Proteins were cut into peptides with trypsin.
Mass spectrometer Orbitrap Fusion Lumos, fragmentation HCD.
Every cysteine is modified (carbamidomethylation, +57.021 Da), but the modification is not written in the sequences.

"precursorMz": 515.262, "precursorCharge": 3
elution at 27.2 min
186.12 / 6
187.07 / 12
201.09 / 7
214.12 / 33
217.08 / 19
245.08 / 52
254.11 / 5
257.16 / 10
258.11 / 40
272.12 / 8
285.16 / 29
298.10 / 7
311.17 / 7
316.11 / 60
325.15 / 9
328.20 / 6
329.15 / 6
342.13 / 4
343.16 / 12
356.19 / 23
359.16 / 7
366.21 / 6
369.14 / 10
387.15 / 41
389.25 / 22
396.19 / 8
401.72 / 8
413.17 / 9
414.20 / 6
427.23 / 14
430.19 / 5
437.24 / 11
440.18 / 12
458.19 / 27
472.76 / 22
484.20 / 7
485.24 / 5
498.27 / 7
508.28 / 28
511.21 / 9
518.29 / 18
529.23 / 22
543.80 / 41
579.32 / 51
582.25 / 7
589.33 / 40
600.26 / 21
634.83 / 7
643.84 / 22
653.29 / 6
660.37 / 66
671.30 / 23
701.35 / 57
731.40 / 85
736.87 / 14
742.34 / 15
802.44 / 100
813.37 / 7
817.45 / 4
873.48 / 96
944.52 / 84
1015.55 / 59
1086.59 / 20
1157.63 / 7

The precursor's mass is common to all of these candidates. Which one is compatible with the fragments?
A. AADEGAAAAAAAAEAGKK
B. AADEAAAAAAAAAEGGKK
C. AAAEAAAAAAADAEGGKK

Choose B, AADEAAAAAAAAAEGGKK.

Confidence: 99%
Ions assigned:
186.12: internal-GK
187.07: internal-AD
201.09: internal-EA
214.12: internal-AAA
217.08: internal-DE-CO
245.08: internal-DE
254.11: internal-EAA-H2O
258.11: b3
272.12: internal-EAA
285.16: internal-AAAA
298.10: internal-ADE-H2O
316.11: internal-ADE
329.15: internal-AAEG
343.16: internal-EAAA
359.16: a4
366.21: y8++
369.14: b4-H2O
387.15: b4
389.25: y4
401.72: y9++
430.19: a5
437.24: y10++
440.18: b5-H2O
458.19: b5
472.76: y11++
508.28: y12++
511.21: b6-H2O
518.29: y5
529.23: b6
543.80: y13++
579.32: y14++
582.25: b7-H2O
589.33: y6
600.26: b7
634.83: y15-H2O++
643.84: y15++
653.29: b8-H2O
660.37: y7
671.30: b8
701.35: y16++
731.40: y8
736.87: y17++
742.34: b9
802.44: y9
813.37: b10
873.48: y10
944.52: y11
1015.55: y12
1086.59: y13
1157.63: y14